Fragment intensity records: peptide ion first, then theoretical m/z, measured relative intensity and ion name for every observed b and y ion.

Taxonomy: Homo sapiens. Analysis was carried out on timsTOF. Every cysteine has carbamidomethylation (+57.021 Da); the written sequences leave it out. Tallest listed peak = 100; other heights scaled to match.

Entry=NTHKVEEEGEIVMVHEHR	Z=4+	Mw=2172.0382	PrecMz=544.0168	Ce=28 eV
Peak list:
339.178|60.8 (y5^2)
404.698|73.4 (y6^2)
441.220|53.9 (y3)
481.252|39.9 (b4)
510.774|86.0 (y8^2)
512.738|47.6 (b9^2)
577.260|45.5 (b10^2)
578.279|62.9 (y4)
580.320|12.6 (b5)
603.806|57.3 (y10^2)
633.802|40.6 (b11^2)
668.327|64.4 (y11^2)
677.348|50.3 (y5)
709.363|42.7 (b6)
732.849|58.1 (y12^2)
808.388|100.0 (y6)
846.904|63.6 (y14^2)
907.457|18.9 (y7)
1024.469|22.4 (b9)

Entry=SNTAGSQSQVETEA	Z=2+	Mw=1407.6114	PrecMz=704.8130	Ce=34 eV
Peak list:
303.130|40.9 (b3)
431.188|57.1 (b5)
449.188|74.3 (y4)
518.221|65.7 (b6)
646.279|64.7 (b7)
676.315|50.5 (y6)
733.311|62.8 (b8)
763.347|32.4 (y7)
861.370|66.7 (b9)
891.405|100.0 (y8)
960.438|19.0 (b10)
978.437|9.5 (y9)
1035.459|28.6 (y10)
1089.481|28.6 (b11)

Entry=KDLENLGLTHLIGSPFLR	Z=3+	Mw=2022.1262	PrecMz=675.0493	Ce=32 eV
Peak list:
244.129|37.0 (b2)
486.256|20.2 (b4)
520.306|54.9 (y9^2)
532.324|41.0 (y4)
561.301|83.3 (b10^2)
570.830|83.3 (y10^2)
617.843|47.4 (b11^2)
619.356|60.7 (y5)
674.385|56.6 (b12^2)
676.378|55.5 (y6)
702.896|36.4 (b13^2)
712.425|27.7 (y13^2)
713.383|46.2 (b6)
746.412|51.5 (b14^2)
769.446|38.2 (y14^2)
770.404|36.4 (b7)
789.462|46.8 (y7)
833.967|100.0 (y15^2)
890.509|80.4 (y16^2)
902.546|24.3 (y8)
948.023|48.0 (y17^2)
984.536|21.4 (b9)
1121.595|11.0 (b10)
1310.758|35.3 (y12)

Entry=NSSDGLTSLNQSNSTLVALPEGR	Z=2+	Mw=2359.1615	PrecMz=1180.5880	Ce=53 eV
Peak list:
458.236|100.0 (y4)
571.320|69.6 (y5)
642.357|83.1 (y6)
854.509|41.1 (y8)
875.411|48.2 (b9)
1243.664|17.9 (y12)
1485.766|35.7 (y14)

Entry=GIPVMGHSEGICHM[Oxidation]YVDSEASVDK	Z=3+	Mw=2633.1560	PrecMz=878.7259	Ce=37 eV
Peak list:
448.240|48.2 (y4)
692.355|69.3 (b7)
735.352|54.4 (y7)
761.834|7.9 (b14^2)
850.379|24.6 (y8)
949.447|51.8 (y9)
950.413|61.4 (b17^2)
1040.441|36.0 (y18^2)
1068.952|44.7 (y19^2)
1232.532|100.0 (y22^2)

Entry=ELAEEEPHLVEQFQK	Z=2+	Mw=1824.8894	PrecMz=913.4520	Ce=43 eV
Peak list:
443.214|62.9 (b4)
550.298|69.7 (y4)
572.256|88.8 (b5)
679.341|100.0 (y5)
701.299|79.8 (b6)
778.409|65.2 (y6)
935.411|77.5 (b8)
1028.552|51.7 (y8)
1048.495|10.1 (b9)
1125.605|55.1 (y9)
1147.563|27.0 (b10)
1254.648|47.2 (y10)
1512.733|56.2 (y12)